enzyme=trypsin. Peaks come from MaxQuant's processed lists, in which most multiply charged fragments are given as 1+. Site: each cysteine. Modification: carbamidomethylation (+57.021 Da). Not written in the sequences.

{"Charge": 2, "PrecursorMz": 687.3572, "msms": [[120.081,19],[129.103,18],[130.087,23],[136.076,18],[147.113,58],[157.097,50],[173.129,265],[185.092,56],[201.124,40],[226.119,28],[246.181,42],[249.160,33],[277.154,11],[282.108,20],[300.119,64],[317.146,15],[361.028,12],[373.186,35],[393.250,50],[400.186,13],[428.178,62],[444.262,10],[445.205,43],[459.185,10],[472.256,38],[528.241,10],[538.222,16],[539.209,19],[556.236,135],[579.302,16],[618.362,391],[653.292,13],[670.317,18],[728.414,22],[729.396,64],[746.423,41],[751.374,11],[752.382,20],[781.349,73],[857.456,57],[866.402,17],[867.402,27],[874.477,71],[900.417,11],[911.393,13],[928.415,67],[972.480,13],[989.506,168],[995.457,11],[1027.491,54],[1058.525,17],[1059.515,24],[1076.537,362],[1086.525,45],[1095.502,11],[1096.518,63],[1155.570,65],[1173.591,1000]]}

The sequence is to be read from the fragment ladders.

Precursor (2+) at m/z 687.3572: neutral mass 1372.700 Da.

y ions read from the C-terminal end; the starting point is water plus a proton (19.018):
y1 147.113: +128.095 = K
y2 246.181: +99.068 = V
y3 393.250: +147.069 = F
y5 618.362: +225.112 = a gap that could be P + Q
y6 746.423: +128.061 = Q
y7 874.477: +128.054 = Q
y8 989.506: +115.029 = D
y9 1076.537: +87.031 = S
y10 1173.591: +97.054 = P
Last y -> MH+ (whole peptide): 200.12 = a gap that could be L/I + S, or T + V

What the steps support is {200.12}PSDQQ{225.112}FVK; they leave the rest open.

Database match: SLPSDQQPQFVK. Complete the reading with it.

200.12 Da is SL, whose residues add up to 200.116.
225.112 Da is PQ, whose residues add up to 225.111.
Peptide mass: 1372.699 Da (calculated).

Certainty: 99%
Annotation: F immonium (120.081), y1-H2O+ (129.103), y1-NH3+ (130.087), y1+ (147.113), int(PS-CO) (157.097), a2+ (173.129), int(PS) (185.092), b2+ (201.124), int(QP) (226.119), y2+ (246.181), int(PSD-H2O) (282.108), int(PSD) (300.119), int(PQF) (373.186), y3+ (393.250), int(PSDQ) (428.178), int(SDQQ) (459.185), int(PQFV) (472.256), int(PSDQQ) (556.236), y5+ (618.362), int(PSDQQP) (653.292), y6-NH3+ (729.396), y6+ (746.423), y7-NH3+ (857.456), y7+ (874.477), y8-NH3+ (972.480), y8+ (989.506), y9-H2O+ (1058.525), y9-NH3+ (1059.515), y9+ (1076.537), y10-H2O+ (1155.570), y10+ (1173.591)